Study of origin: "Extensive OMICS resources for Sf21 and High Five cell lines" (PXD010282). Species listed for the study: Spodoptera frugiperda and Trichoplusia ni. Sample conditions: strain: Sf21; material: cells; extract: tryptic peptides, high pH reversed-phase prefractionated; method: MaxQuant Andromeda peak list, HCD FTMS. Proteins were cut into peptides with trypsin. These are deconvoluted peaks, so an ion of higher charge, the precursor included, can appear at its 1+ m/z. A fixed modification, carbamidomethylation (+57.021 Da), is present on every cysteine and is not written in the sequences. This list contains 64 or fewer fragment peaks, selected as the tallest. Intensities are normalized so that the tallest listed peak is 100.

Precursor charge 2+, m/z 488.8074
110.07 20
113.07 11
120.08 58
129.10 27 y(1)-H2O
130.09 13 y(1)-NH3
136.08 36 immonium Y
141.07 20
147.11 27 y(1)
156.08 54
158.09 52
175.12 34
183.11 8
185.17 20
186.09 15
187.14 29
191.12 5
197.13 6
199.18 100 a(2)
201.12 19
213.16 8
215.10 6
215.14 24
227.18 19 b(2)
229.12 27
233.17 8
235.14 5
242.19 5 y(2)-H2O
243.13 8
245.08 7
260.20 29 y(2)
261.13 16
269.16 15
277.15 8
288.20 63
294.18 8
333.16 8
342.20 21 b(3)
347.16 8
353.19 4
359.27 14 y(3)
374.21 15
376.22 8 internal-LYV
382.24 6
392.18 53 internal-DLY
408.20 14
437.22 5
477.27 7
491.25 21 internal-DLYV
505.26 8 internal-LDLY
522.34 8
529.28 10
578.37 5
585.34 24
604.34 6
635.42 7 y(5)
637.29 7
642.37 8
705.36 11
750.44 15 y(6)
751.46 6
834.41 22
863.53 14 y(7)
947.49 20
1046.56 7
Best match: ILDLYVLK 99%
PTMs: none
Chemical formula: C48H81N9O12
Mass error: -0.2 ppm
Matched intensity: 36%
Protein match: T-complex protein 1 subunit theta (LOC118276309, A0A2H1VHH7)
Protein positions: 497-504
Taxon: Spodoptera frugiperda
Measured neutral mass: 975.600 Da
Order not shown by the fragments: L4-Y5